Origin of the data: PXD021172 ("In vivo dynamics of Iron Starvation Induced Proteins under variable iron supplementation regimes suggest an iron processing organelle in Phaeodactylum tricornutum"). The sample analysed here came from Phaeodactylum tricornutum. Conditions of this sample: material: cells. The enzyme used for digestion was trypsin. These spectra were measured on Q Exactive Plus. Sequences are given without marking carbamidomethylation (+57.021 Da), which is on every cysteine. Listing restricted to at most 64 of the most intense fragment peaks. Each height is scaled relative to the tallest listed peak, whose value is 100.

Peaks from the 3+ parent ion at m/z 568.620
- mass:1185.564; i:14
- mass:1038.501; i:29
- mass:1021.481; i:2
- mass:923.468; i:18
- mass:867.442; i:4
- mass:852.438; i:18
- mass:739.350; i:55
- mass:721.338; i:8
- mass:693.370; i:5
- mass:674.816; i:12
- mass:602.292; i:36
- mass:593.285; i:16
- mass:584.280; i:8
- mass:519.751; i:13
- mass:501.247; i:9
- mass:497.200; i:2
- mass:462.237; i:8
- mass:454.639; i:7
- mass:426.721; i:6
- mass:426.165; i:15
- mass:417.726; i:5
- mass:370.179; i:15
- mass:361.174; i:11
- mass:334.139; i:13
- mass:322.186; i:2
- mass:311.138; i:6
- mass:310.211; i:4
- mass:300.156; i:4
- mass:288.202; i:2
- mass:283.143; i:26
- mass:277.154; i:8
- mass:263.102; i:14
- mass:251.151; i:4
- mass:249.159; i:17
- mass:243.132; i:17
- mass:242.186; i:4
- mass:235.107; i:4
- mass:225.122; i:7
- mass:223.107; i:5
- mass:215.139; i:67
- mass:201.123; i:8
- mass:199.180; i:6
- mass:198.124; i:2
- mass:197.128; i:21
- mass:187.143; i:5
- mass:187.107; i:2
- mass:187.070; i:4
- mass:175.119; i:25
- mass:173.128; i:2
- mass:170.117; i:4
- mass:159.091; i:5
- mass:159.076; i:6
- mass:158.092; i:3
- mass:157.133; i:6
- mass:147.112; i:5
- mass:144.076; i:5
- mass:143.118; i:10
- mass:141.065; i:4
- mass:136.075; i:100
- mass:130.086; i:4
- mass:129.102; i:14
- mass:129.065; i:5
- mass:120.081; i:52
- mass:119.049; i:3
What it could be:
#1 ELIYFDALHTYYR | 0.99
Elemental formula: C82H114N18O22 | Monoisotopic mass: 1702.8355 Da | Bond coverage: 10 of 12 | Protein's organism: Phaeodactylum tricornutum | Precursor neutral mass: 1702.838 Da | Residues the ladder does not order: E1-L2
Fragment annotation:
- mass:1185.564; i:14; assignment:y_9
- mass:1038.501; i:29; assignment:y_8
- mass:1021.481; i:2; assignment:y_8-NH3
- mass:923.468; i:18; assignment:y_7
- mass:867.442; i:4; assignment:?
- mass:852.438; i:18; assignment:y_6
- mass:739.350; i:55; assignment:y_5
- mass:721.338; i:8; assignment:y_5-H2O
- mass:693.370; i:5; assignment:?
- mass:674.816; i:12; assignment:y_10²⁺
- mass:602.292; i:36; assignment:y_4
- mass:593.285; i:16; assignment:y_9²⁺
- mass:584.280; i:8; assignment:y_4-H2O
- mass:519.751; i:13; assignment:y_8²⁺
- mass:501.247; i:9; assignment:y_3
- mass:497.200; i:2; assignment:int(YFDA)
- mass:462.237; i:8; assignment:y_7²⁺
- mass:454.639; i:7; assignment:?
- mass:426.721; i:6; assignment:y_6²⁺
- mass:426.165; i:15; assignment:int(YFD)
- mass:417.726; i:5; assignment:?
- mass:370.179; i:15; assignment:y_5²⁺
- mass:361.174; i:11; assignment:y_5-H2O²⁺
- mass:334.139; i:13; assignment:int(FDA)
- mass:322.186; i:2; assignment:int(ALH)
- mass:311.138; i:6; assignment:int(YF)
- mass:310.211; i:4; assignment:?
- mass:300.156; i:4; assignment:int(DAL)
- mass:288.202; i:2; assignment:?
- mass:283.143; i:26; assignment:int(YF-CO)
- mass:277.154; i:8; assignment:int(IY)
- mass:263.102; i:14; assignment:int(FD)
- mass:251.151; i:4; assignment:int(LH)
- mass:249.159; i:17; assignment:int(IY-CO)
- mass:243.132; i:17; assignment:b_2
- mass:242.186; i:4; assignment:?
- mass:235.107; i:4; assignment:int(FD-CO)
- mass:225.122; i:7; assignment:b_2-H2O
- mass:223.107; i:5; assignment:?
- mass:215.139; i:67; assignment:a_2
- mass:201.123; i:8; assignment:?
- mass:199.180; i:6; assignment:?
- mass:198.124; i:2; assignment:?
- mass:197.128; i:21; assignment:?
- mass:187.143; i:5; assignment:?
- mass:187.107; i:2; assignment:?
- mass:187.070; i:4; assignment:int(DA)
- mass:175.119; i:25; assignment:y_1
- mass:173.128; i:2; assignment:?
- mass:170.117; i:4; assignment:?
- mass:159.091; i:5; assignment:?
- mass:159.076; i:6; assignment:int(DA-CO)
- mass:158.092; i:3; assignment:y_1-NH3
- mass:157.133; i:6; assignment:?
- mass:147.112; i:5; assignment:?
- mass:144.076; i:5; assignment:?
- mass:143.118; i:10; assignment:?
- mass:141.065; i:4; assignment:?
- mass:136.075; i:100; assignment:imm(Y)
- mass:130.086; i:4; assignment:?
- mass:129.102; i:14; assignment:?
- mass:129.065; i:5; assignment:?
- mass:120.081; i:52; assignment:imm(F)
- mass:119.049; i:3; assignment:?